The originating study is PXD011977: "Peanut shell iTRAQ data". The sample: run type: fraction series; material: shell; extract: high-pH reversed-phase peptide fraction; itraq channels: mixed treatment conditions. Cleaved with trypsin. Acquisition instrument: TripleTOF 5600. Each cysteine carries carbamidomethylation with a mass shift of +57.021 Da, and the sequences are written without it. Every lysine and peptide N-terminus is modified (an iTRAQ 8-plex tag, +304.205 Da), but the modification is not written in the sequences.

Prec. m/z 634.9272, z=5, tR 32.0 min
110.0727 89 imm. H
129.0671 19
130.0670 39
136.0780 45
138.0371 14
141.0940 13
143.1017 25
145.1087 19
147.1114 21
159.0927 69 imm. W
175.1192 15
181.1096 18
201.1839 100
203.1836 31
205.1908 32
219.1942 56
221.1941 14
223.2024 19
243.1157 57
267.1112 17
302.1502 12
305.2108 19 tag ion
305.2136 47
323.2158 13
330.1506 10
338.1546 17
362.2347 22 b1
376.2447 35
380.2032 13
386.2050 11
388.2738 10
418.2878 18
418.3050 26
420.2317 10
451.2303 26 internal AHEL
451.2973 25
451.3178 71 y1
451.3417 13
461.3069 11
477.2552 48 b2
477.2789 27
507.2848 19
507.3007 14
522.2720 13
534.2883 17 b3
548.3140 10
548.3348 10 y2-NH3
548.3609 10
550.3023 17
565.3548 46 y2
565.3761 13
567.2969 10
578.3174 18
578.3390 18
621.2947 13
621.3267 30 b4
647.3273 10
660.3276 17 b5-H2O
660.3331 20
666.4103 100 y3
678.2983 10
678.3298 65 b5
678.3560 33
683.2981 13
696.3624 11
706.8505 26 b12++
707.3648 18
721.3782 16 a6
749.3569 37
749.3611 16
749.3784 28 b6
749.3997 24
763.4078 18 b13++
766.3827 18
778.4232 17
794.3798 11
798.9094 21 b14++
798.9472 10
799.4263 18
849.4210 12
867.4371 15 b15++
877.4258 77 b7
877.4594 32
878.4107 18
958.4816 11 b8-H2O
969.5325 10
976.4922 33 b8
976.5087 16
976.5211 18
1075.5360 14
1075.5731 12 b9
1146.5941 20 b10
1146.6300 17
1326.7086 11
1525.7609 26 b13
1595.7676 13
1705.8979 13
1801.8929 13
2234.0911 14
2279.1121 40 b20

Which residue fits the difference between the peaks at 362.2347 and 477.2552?
A difference of 115.0205 is observed; it matches aspartate (D), residue mass 115.0269.

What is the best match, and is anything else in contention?
GDGSGAQVVAHELAHSWTGNLITNK
Posterior probability: 99%
Runners-up: n/a

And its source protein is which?
Leucine aminopeptidase (Ahy_B09g099503, A0A444XUU8), residues 293 to 317 (shared; other genes: 1).

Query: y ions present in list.
y1, y2 and y3.